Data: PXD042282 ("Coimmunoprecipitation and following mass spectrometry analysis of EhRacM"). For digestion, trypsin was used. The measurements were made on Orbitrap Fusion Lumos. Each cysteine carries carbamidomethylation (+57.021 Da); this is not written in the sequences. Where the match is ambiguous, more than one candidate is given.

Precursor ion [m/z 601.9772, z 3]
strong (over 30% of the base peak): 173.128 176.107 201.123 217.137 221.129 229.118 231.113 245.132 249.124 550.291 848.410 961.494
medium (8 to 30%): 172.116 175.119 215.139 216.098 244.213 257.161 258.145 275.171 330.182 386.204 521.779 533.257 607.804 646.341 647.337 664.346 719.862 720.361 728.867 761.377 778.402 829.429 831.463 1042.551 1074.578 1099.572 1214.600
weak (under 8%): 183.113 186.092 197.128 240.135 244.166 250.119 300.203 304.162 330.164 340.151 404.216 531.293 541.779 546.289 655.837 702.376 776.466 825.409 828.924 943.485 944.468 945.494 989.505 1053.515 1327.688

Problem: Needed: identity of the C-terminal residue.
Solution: K, that is, lysine.

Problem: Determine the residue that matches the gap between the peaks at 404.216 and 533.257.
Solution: It works out to 129.041, which fits glutamate (E) (residue mass 129.043).

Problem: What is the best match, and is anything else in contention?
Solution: FTVELDGPNGKLEEQK
Probability: 99%

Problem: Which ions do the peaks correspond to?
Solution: 221.129 [a2], 550.291 [y10^2], 249.124 [b2], 231.113 [b2-H2O], 664.346 [y12^2], 728.867 [y13^2], 607.804 [y11^2], 1099.572 [y10], 778.402 [y14^2], 1214.600 [y11], 258.145 [y2-NH3], 720.361 [y13-NH3^2], 719.862 [y13-H2O^2], 1042.551 [y9], 275.171 [y2], 646.341 [y5], 257.161 [y2-H2O], 330.182 [b3-H2O], 831.463 [y7], 533.257 [y4], 521.779 [y9^2], 829.429 [y15^2 iso1], 386.204 [y3-H2O], 541.779 [y10-NH3^2], 828.924 [y15^2], 655.837 [y12-NH3^2], 404.216 [y3], 330.164 [int. TVE], 945.494 [y8], 1327.688 [y12]

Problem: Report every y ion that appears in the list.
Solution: y2, y3, y4, y5, y7, y8, y9, y10, y11, y12, y13, y14 and y15.

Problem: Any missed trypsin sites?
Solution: 1, namely after K11.

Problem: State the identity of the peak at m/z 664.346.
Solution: The peak at m/z 664.346 is the ion y12^2, which here means the last 12 residues (LDGPNGKLEEQK), charge 2+.

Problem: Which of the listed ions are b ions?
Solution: b2.